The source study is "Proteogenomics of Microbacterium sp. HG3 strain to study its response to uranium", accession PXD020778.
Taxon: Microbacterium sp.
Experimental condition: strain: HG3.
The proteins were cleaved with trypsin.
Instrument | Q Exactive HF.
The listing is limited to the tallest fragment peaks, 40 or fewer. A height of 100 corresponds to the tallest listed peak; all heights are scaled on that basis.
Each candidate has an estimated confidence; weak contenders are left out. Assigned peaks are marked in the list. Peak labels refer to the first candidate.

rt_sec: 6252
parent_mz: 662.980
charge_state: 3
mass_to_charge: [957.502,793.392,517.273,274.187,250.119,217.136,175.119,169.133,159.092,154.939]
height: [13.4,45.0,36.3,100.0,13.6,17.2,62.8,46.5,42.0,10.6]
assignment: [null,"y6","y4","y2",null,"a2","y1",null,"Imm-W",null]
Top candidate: LMTEWGFTDLEFQDVR 0.90
PTMs: none | Molecular formula: C90H131N21O28S | Calculated mass: 1985.9193 Da | Backbone bonds with an ion: 4 of 15